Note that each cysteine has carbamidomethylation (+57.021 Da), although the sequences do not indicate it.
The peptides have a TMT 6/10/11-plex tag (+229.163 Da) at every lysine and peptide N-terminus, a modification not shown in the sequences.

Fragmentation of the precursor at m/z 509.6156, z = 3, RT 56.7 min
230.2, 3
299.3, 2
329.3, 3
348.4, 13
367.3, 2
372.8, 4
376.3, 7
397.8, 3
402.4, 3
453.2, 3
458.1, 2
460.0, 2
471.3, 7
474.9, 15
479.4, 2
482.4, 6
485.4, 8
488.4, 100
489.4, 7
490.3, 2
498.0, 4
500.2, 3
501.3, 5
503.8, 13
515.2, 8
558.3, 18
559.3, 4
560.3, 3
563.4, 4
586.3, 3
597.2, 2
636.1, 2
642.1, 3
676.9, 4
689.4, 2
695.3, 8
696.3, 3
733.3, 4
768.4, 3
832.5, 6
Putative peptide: VADAM(ox)VHGVINR (0.99)
Theoretical neutral mass: 1525.8238 Da; Precursor mass error: +0.8 ppm; Bond coverage: 9 of 11; Source protein: Poly polymerase and DNA-ligase zn-finger region family protein (PAPYR_144, A0ABQ8UUZ7); Taxon: Paratrimastix pyriformis; Residues the ladder does not order: A2-D3, I10-N11
Fragment assignments:
230.2, 3 <?>
299.3, 2 <?>
329.3, 3 <b(1)>
348.4, 13 <y(6)^2>
367.3, 2 <?>
372.8, 4 <?>
376.3, 7 <?>
397.8, 3 <y(7)^2>
402.4, 3 <?>
453.2, 3 <?>
458.1, 2 <?>
460.0, 2 <?>
471.3, 7 <y(8)^2>
474.9, 15 <?>
479.4, 2 <?>
482.4, 6 <?>
485.4, 8 <?>
488.4, 100 <?>
489.4, 7 <?>
490.3, 2 <?>
498.0, 4 <?>
500.2, 3 <?>
501.3, 5 <y(4)>
503.8, 13 <precursor-18^3>
515.2, 8 <b(3)>
558.3, 18 <y(5)>
559.3, 4 <y(5) M+1>
560.3, 3 <?>
563.4, 4 <b(9)^2>
586.3, 3 <b(4)>
597.2, 2 <?>
636.1, 2 <?>
642.1, 3 <?>
676.9, 4 <b(11)^2>
689.4, 2 <?>
695.3, 8 <y(6)>
696.3, 3 <y(6) M+1>
733.3, 4 <b(5)>
768.4, 3 <?>
832.5, 6 <b(6)>

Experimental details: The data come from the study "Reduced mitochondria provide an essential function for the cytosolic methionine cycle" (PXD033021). The sample was prepared from Paratrimastix pyriformis. Protease for the digest: trypsin. Mass spectrometer Orbitrap Fusion, fragmentation CID. Fragment m/z values are accurate only to about 0.5.